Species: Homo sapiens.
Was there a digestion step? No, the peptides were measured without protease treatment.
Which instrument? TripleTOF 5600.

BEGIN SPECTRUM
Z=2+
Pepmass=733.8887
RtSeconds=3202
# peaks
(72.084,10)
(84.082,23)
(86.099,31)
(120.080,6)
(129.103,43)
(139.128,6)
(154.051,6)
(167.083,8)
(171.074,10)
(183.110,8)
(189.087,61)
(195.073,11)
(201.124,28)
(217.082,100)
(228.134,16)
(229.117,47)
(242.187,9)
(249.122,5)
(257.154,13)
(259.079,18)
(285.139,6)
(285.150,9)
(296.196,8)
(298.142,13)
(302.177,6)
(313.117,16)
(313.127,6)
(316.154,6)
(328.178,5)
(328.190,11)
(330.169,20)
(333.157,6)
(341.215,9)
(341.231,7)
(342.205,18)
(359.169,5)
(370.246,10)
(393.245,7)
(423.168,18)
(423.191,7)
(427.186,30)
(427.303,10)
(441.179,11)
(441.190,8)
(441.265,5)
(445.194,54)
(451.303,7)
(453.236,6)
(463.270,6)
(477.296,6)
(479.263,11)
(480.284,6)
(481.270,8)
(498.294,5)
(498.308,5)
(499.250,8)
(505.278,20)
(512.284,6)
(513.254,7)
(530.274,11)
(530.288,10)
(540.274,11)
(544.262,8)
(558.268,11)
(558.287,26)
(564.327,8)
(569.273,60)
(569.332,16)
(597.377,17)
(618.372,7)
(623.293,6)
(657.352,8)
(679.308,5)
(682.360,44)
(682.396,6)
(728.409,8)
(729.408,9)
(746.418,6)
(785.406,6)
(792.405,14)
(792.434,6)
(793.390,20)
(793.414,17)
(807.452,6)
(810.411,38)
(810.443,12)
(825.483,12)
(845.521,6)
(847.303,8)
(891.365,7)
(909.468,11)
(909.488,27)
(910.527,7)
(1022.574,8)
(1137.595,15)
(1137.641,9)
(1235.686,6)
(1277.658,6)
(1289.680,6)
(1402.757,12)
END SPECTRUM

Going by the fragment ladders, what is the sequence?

The uncharged mass of the precursor at m/z 733.8887 (2+) is 1465.763 Da.

In the y series, reading runs from the C-terminus and begins at water plus a proton (19.018):
y2 313.117: +294.099 = possibly F + M(+15.99), or M + Y
y3 441.179: +128.062 = Q
y4 569.273: +128.094 = K
y5 682.360: +113.087 = L/I
y6 810.411: +128.051 = Q
y7 909.488: +99.077 = V
y8 1022.574: +113.086 = L/I
y9 1137.595: +115.021 = D
From the last y ion to the intact peptide (MH+): 329.18 = residues left unassigned

Take a proton (1.007) as the start and read the b series from the N-terminus:
b2 217.082: +216.075 = possibly C + L/I, or D + T, or E + S
b3 330.169: +113.087 = L/I
b4 445.194: +115.025 = D
b5 558.268: +113.074 = L/I
b6 657.352: +99.084 = V
b7 785.406: +128.054 = Q

Reading, N- to C-terminus: <216.075>LDLVQLKQ<294.099> (unresolved stretches are given as masses). Read L as L or I.

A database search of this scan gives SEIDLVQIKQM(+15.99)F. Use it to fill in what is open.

SE weighs 216.075, for the gap of 216.075.
M(+15.99)F weighs 294.104, for the gap of 294.099.
Its calculated mass is 1465.749 Da, and the precursor gives 1465.763.

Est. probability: 99%
Fragment assignments: immonium K-NH3 = 84.08, immonium L/I = 86.10, immonium F = 120.08, a2 = 189.09, internal ID-CO = 201.12, b2 = 217.08, internal VQ = 228.13, internal ID = 229.12, internal IK = 242.19, y2-CH4SO = 249.12, a3 = 302.18, y2 = 313.12, b3 = 330.17, internal IDL = 342.21, internal QIK = 370.25, y3-H2O = 423.17, b4-H2O = 427.19, y3 = 441.18, b4 = 445.19, b9-NH3(2+) = 505.28, b5-H2O = 540.27, b5 = 558.27, y4 = 569.27, b6 = 657.35, y5 = 682.36, y6-CH4SO = 746.42, b7 = 785.41, y6-NH3 = 793.39, y6 = 810.41, y7 = 909.49, y8 = 1022.57, y9 = 1137.60